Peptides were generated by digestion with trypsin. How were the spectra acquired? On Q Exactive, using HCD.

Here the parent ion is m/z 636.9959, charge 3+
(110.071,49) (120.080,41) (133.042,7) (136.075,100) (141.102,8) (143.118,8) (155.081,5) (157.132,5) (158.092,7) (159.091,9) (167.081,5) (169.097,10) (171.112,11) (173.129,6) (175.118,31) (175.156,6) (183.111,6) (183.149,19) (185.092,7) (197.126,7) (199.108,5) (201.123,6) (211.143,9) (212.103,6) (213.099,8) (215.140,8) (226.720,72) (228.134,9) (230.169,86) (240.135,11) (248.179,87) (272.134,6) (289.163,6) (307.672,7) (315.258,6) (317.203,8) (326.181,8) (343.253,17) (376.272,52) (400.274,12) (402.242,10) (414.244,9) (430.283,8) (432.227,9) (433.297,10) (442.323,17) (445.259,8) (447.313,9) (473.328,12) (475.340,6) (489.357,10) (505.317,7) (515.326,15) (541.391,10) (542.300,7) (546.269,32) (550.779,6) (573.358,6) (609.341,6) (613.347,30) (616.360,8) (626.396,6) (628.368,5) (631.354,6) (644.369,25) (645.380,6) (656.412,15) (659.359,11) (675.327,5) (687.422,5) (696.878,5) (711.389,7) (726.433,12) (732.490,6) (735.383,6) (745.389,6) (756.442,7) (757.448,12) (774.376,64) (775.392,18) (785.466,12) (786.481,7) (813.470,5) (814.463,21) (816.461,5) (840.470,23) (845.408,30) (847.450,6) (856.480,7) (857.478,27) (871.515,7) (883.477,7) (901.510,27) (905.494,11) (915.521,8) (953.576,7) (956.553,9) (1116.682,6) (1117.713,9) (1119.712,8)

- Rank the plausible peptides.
  (+229.16)-SDNLDAYSGIELLNR
Estimated confidence: 99%

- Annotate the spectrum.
  immonium Y	136.08
y1-NH3	158.09
y1	175.12
tag ion	230.17
y2-NH3	272.13
y2	289.16
b1	317.20
y3	402.24
b2	432.23
y4	515.33
b3	546.27
a4	631.35
y5	644.37
y5 M+1	645.38
b4	659.36
y6	757.45
b5	774.38
b5 M+1	775.39
y7	814.46
b6	845.41
y8-H2O	883.48
y8	901.51

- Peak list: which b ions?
  b1, b2, b3, b4, b5 and b6.

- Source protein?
  GBF-interacting protein 1 N-terminal domain-containing protein (Q9LVK1), residues 515 to 529; the same sequence is also encoded elsewhere (other genes: 4).